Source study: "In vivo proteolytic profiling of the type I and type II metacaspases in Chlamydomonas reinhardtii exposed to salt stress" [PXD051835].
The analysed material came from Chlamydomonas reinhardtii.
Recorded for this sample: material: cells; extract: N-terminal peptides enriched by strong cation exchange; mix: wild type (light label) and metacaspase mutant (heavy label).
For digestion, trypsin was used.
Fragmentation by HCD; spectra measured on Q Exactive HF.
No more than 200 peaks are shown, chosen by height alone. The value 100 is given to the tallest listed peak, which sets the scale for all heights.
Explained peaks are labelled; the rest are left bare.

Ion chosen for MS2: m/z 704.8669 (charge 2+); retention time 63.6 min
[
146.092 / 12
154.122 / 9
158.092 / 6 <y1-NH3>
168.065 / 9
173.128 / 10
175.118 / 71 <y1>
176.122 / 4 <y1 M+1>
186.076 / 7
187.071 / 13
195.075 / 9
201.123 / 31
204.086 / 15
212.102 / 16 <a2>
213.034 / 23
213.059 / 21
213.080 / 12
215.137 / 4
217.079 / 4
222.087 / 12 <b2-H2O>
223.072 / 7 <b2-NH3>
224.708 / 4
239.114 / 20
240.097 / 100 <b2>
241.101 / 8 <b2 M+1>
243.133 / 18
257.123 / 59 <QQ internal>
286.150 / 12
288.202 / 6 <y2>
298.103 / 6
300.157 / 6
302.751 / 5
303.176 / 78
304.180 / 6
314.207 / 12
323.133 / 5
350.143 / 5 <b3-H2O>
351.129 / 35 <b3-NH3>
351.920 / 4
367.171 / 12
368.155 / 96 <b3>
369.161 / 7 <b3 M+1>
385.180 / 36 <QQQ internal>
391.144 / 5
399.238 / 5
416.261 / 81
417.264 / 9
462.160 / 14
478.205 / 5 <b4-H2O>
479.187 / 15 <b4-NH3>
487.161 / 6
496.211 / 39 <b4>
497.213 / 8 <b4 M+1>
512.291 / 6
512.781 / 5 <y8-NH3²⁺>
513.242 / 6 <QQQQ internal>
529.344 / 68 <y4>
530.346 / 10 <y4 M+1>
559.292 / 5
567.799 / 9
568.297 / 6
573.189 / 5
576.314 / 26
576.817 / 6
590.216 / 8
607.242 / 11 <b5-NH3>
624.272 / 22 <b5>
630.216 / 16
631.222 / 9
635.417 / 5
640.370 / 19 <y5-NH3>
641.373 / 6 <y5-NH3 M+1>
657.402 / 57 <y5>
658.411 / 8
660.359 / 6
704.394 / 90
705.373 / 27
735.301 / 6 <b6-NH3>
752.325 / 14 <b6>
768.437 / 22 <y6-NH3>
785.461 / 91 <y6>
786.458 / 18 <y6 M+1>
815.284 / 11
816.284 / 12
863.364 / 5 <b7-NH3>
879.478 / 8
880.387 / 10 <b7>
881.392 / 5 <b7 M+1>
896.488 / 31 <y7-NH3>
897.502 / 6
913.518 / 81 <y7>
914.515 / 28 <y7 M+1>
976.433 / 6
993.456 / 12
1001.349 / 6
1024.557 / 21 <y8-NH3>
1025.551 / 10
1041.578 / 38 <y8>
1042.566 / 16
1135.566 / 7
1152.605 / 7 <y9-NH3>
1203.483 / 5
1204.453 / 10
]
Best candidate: (pyro)-QQQQQQQQLLR, high
PTMs: cyclisation to pyroglutamate on the N-terminus
Theoretical neutral mass: 1407.7219 Da
Mass error: -1.9 ppm
Bonds covered: 8 of 10
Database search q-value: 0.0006
Observed mass: 1407.719 Da